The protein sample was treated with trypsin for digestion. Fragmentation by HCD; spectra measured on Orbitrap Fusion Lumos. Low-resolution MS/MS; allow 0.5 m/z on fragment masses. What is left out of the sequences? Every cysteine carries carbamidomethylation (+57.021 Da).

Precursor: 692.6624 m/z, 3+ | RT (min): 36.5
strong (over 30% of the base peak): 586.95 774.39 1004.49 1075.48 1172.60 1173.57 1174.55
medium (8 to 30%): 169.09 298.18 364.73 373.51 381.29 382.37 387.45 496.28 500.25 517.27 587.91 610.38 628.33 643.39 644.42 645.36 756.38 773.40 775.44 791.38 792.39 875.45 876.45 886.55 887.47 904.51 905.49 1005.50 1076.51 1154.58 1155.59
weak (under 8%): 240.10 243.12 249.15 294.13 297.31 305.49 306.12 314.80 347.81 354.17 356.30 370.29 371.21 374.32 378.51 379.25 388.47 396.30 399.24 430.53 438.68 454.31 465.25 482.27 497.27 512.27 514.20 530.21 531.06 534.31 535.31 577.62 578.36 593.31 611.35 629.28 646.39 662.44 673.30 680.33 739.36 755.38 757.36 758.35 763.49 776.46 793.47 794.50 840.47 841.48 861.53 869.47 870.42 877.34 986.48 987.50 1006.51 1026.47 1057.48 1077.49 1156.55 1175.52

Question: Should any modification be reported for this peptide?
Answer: No, there is none to report.

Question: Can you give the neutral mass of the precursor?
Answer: 2074.965 Da, which is the difference m/z − 1.00728 multiplied by 3.

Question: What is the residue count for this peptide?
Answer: 17 residues.

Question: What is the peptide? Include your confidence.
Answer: EKQNQYIPAETMFDSFK
Match probability: 99%
Could also be: -

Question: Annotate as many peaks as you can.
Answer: y2 at 294.13 | y3 at 381.29 | b4-H2O at 482.27 | y4 at 496.28 | y4 iso1 at 497.27 | b4 at 500.25 | y10(2+) at 586.95 | b5-H2O at 610.38 | b5 at 628.33 | b5 iso1 at 629.28 | y5 at 643.39 | y5 iso1 at 644.42 | y6-H2O at 756.38 | b6-H2O at 773.40 | y6 at 774.39 | y6 iso1 at 775.44 | b6 at 791.38 | y7 at 875.45 | y7 iso1 at 876.45 | b7-H2O at 886.55 | b7-NH3 at 887.47 | b7 at 904.51 | b7 iso1 at 905.49 | y8-H2O at 986.48 | y8 at 1004.49 | y8 iso1 at 1005.50 | y9 at 1075.48 | y9 iso1 at 1076.51 | y10-H2O at 1154.58 | y10-H2O iso1 at 1155.59 | y10 at 1172.60 | y10 iso1 at 1173.57

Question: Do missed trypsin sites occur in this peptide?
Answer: 1; cleavage was missed after K2.

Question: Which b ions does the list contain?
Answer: b4, b5, b6 and b7.

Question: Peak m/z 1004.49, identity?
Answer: m/z 1004.49 is identified as y8, representing the last 8 residues (ETMFDSFK), charge 1+.

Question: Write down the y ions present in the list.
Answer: y2, y3, y4, y5, y6, y7, y8, y9 and y10.